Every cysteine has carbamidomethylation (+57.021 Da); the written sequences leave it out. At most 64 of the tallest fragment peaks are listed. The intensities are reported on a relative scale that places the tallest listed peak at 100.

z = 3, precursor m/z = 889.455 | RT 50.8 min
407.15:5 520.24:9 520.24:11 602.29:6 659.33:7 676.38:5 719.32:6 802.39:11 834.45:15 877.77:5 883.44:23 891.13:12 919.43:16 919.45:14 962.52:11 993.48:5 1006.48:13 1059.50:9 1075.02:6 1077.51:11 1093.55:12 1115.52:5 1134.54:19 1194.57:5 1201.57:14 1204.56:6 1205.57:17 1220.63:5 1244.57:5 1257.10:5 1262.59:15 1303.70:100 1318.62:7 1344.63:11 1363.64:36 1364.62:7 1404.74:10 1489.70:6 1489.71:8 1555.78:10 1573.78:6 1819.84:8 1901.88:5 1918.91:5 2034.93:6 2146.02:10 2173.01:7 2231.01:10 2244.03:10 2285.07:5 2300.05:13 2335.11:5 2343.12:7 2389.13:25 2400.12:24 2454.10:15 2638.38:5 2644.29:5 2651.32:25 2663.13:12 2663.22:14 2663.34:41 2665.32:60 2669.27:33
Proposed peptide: RFNDWSISAGAGTPLMQSADLTSIK, very strong, 99%
Mods: none | Calculated monoisotopic mass: 2665.3170 Da | Share of listed intensity explained: 43% | Cleavages seen: 12 of 24 | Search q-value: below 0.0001 | Observed mass: 2665.343 Da | Stretches of unproven order: R1-W5, S6-I7, P14-L15, S18-A19, D20-K25
Matched peaks:
407.15 5 unassigned
520.24 9 unassigned
520.24 11 unassigned
602.29 6 unassigned
659.33 7 unassigned
676.38 5 y6
719.32 6 b5
802.39 11 unassigned
834.45 15 y8
877.77 5 unassigned
883.44 23 p-H2O+++
891.13 12 unassigned
919.43 16 b7
919.45 14 unassigned
962.52 11 y9
993.48 5 unassigned
1006.48 13 b8
1059.50 9 b9-H2O
1075.02 6 unassigned
1077.51 11 b9
1093.55 12 y10
1115.52 5 unassigned
1134.54 19 b10
1194.57 5 unassigned
1201.57 14 unassigned
1204.56 6 unassigned
1205.57 17 b11
1220.63 5 unassigned
1244.57 5 b12-H2O
1257.10 5 unassigned
1262.59 15 b12
1303.70 100 y12
1318.62 7 unassigned
1344.63 11 unassigned
1363.64 36 b13
1364.62 7 unassigned
1404.74 10 y13
1489.70 6 unassigned
1489.71 8 unassigned
1555.78 10 b15-H2O
1573.78 6 b15
1819.84 8 unassigned
1901.88 5 b18-H2O
1918.91 5 unassigned
2034.93 6 unassigned
2146.02 10 unassigned
2173.01 7 unassigned
2231.01 10 unassigned
2244.03 10 unassigned
2285.07 5 unassigned
2300.05 13 unassigned
2335.11 5 unassigned
2343.12 7 unassigned
2389.13 25 b23-H2O
2400.12 24 unassigned
2454.10 15 unassigned
2638.38 5 unassigned
2644.29 5 unassigned
2651.32 25 unassigned
2663.13 12 unassigned
2663.22 14 unassigned
2663.34 41 unassigned
2665.32 60 unassigned
2669.27 33 unassigned

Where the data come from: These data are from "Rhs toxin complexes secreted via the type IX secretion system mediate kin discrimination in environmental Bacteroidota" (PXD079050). Biological source: Chryseobacterium nematophagum. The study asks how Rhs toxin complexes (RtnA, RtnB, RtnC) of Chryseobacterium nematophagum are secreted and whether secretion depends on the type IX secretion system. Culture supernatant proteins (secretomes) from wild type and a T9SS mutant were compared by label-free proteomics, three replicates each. Recorded for this sample: material: culture supernatant (secreted proteins); time: overnight culture; extract: TCA precipitation. Peptides were produced with trypsin as the protease. Mass spectrometer: timsTOF HT.